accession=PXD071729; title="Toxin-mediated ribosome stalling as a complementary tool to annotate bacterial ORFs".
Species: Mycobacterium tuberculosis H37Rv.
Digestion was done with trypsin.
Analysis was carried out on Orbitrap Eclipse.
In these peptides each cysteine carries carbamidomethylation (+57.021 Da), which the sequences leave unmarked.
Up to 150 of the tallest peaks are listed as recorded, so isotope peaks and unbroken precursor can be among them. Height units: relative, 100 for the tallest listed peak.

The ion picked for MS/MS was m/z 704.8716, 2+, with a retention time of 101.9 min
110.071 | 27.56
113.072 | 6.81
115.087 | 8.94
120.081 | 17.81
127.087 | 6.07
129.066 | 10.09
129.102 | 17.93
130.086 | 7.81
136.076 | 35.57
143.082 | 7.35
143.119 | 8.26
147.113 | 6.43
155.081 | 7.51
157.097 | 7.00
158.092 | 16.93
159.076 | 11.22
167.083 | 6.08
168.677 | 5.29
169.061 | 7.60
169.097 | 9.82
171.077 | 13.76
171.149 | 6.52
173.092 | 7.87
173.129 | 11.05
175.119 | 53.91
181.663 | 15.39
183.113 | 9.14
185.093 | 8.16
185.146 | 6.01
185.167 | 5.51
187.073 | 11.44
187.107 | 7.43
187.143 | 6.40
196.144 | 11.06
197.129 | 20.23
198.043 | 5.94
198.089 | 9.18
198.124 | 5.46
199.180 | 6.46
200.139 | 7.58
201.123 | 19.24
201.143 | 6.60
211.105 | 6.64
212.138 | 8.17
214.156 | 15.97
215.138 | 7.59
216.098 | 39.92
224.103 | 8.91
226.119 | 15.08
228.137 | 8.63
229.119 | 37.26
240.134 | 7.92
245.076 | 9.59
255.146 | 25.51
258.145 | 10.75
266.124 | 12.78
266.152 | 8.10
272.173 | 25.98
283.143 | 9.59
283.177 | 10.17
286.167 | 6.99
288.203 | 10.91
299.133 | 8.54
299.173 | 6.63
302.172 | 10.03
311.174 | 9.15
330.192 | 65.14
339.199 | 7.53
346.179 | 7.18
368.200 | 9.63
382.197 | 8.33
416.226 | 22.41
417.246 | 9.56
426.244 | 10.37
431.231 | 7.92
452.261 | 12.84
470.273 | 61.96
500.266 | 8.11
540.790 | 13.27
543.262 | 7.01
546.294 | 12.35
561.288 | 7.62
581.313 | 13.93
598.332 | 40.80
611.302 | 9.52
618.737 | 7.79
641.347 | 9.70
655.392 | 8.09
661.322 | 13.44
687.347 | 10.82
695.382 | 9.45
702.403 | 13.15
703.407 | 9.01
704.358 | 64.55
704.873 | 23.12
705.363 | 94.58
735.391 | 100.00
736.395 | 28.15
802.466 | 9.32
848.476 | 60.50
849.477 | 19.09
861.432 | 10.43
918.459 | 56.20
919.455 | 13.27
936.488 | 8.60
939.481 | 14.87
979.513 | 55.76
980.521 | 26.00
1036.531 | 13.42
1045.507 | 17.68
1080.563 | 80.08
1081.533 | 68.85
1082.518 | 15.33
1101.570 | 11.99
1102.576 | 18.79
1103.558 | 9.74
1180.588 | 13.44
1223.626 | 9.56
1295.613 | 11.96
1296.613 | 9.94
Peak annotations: 175.119 -> y1; 272.173 -> y2; 470.273 -> y4; 598.332 -> y5; 735.391 -> y6; 368.200 -> y6++; 848.476 -> y7; 979.513 -> y8; 1080.563 -> y9; 540.790 -> y9++; 129.066 -> b2; 216.098 -> b3; 939.481 -> b9; 1036.531 -> b10; 158.092 -> y1-NH3; 255.146 -> y2-NH3; 452.261 -> y4-H2O; 581.313 -> y5-NH3; 416.226 -> y7-NH3++; 198.089 -> b3-H2O; 311.174 -> b4-H2O; 543.262 -> b6-H2O; 704.873 -> precursor++; 159.076 -> internal AS; 173.129 -> internal SL-CO; 183.113 -> internal SL-H2O; 187.143 -> internal LT-CO; 197.129 -> internal LT-H2O; 198.124 -> internal QP-CO; 201.123 -> internal SL; 215.138 -> internal LT; 226.119 -> internal QP; 266.124 -> internal HQ; 302.172 -> internal SLT; 346.179 -> internal LTM; 110.071 -> H immonium; 736.395 -> y6 iso1; 849.477 -> y7 iso1; 980.521 -> y8 iso1
Call: GASLTMLHQPTPR
Confidence: secure
Next best: none
Modifications: none
Molecular formula: C60H101N19O18S
Calculated monoisotopic mass: 1407.7293 Da
Precursor error: -0.4 ppm
Protein: Putative ligase Rv1013 (pks16, O05598)
Position in protein: 78-90
Species: Mycobacterium tuberculosis
Precursor neutral mass: 1407.729 Da
Residues whose order the peaks leave open: G1-A2
Looks chimeric with: IDVYGSLDELER [z=2] - 229.119 -> b2; 417.246 -> y3; 546.294 -> y4; 861.432 -> y7; 918.459 -> y8; 1180.588 -> y10; 1295.613 -> y11